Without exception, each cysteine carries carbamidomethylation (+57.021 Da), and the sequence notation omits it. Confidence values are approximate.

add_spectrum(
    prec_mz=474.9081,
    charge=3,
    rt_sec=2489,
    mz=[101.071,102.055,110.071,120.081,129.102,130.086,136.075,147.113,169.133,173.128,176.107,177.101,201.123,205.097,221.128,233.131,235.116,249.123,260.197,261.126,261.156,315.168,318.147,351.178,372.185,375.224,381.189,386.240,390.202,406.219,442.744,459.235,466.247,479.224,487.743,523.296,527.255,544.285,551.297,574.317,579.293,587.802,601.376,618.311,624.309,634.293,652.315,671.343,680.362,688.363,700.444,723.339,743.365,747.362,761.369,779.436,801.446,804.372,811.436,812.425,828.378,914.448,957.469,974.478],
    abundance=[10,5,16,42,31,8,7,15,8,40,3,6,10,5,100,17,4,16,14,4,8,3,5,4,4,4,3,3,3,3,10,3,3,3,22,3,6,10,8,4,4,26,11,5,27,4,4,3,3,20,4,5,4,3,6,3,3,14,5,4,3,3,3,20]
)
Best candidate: TFSIGGVHPHENK
Confidence in the match: very strong
Modified residues: none
Monoisotopic mass: 1421.7052 Da
Mass error: -1.9 ppm
Intensity explained: 67%
Cleavages seen: 10 of 12
Order not fixed by the main ion series: T1-F2, G6-V7
Matched peaks: y1 = 147.11, y2 = 261.16, y3 = 390.20, y4 = 527.26, y5 = 624.31, y6 = 761.37, y6++ = 381.19, y8++ = 459.24, y9 = 974.48, y9++ = 487.74, y10++ = 544.29, y11++ = 587.80, b2 = 249.12, y1-H2O = 129.10, y1-NH3 = 130.09, y3-H2O = 372.19, y11-NH3++ = 579.29, b3-H2O = 318.15, a2 = 221.13, SI-CO internal = 173.13, SI internal = 201.12, HP internal = 235.12, SIGG internal = 315.17, GGVH internal = 351.18, imm(E) = 102.06, imm(H) = 110.07, imm(F) = 120.08
Further peaks fit a co-eluting peptide: M[Oxidation]INAQDIK (2+, m/z 474.74): y2 = 260.20, b2 = 261.13, y3 = 375.22, y5 = 574.32, y6 = 688.36, y7 = 801.45

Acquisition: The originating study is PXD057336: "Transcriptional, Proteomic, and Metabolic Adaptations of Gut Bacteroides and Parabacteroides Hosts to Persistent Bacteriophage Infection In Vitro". The digest was prepared with trypsin. Recorded with HCD fragmentation (instrument: Orbitrap Exploris 480).